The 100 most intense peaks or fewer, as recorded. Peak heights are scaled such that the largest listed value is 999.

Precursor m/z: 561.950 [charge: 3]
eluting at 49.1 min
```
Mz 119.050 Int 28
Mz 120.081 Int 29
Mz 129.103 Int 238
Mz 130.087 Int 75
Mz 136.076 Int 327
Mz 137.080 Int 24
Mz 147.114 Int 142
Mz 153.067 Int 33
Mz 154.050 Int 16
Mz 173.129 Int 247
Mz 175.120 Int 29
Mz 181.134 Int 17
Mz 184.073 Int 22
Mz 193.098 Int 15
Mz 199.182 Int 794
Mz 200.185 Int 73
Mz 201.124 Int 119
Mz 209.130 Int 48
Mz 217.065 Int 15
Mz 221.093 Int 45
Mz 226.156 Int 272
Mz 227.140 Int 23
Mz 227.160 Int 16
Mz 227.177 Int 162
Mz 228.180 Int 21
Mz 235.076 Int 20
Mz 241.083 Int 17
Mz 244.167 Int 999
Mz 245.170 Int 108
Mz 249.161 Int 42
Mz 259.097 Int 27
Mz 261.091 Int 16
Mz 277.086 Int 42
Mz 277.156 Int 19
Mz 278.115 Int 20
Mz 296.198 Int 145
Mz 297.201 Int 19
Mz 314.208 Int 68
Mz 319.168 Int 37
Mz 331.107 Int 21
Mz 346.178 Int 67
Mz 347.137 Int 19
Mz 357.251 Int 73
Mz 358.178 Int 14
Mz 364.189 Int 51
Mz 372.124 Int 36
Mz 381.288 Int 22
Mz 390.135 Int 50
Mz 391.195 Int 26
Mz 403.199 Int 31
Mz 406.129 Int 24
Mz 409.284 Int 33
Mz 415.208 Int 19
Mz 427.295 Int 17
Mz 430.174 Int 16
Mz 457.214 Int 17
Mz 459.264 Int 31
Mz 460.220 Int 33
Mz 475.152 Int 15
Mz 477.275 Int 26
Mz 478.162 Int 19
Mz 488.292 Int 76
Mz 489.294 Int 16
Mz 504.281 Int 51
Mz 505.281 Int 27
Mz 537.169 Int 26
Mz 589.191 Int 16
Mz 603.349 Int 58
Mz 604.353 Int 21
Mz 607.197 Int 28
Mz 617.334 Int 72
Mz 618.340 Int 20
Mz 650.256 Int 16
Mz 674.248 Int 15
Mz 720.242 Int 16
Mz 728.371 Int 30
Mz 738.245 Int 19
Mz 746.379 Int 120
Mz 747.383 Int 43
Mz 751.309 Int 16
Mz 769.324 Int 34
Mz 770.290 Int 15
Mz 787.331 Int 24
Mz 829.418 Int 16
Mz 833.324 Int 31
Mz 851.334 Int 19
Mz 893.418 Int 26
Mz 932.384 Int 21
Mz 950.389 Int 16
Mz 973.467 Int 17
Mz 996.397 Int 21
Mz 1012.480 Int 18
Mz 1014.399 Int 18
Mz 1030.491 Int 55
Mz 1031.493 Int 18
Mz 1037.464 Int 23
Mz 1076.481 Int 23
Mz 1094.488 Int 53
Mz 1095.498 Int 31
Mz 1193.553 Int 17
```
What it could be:
1. LISLYGGSM[+15.9949]EEMIPK | 99%
Modified residues: oxidation on M9
Chemical formula: C74H122N16O24S2
Backbone bonds with an ion: 12 of 14
Protein's organism: Homo sapiens
Measured neutral mass: 1682.828 Da
Fragment assignments: 129.103 y1-H2O, 130.087 y1-NH3, 136.076 immonium Y, 137.080 immonium Y iso1, 147.114 y1, 173.129 int IS-CO, 193.098 int YG-CO, 199.182 a2, 200.185 a2 iso1, 201.124 int IS, 217.065 int SM[+15.9949]-H2O, 221.093 int YG, 226.156 y2-H2O, 227.140 y2-NH3, 227.160 y2-H2O iso1, 227.177 b2, 228.180 b2 iso1, 235.076 int SM[+15.9949], 244.167 y2, 245.170 y2 iso1, 249.161 int LY-CO, 261.091 int EM, 277.086 int M[+15.9949]E, 277.156 int LY, 278.115 int YGG, 296.198 b3-H2O, 297.201 b3-H2O iso1, 314.208 b3, 346.178 int SLY-H2O, 357.251 y3, 364.189 int SLY, 372.124 int EEM-H2O, 390.135 int EEM, 406.129 int M[+15.9949]EE, 409.284 b4-H2O, 427.295 b4, 477.275 int ISLY, 488.292 y4, 489.294 y4 iso1, 537.169 int M[+15.9949]EEM, 617.334 y5, 618.340 y5 iso1, 728.371 y6-H2O, 746.379 y6, 747.383 y6 iso1, 829.418 y7-CH4SO, 893.418 y7, 973.467 y9-CH4SO, 1030.491 y10-CH4SO, 1031.493 y10-CH4SO iso1, 1037.464 y9, 1076.481 y10-H2O, 1094.488 y10, 1095.498 y10 iso1, 1193.553 y11-CH4SO

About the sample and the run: Organism of origin: Homo sapiens. Proteolytic enzyme: trypsin. Fragmented by HCD.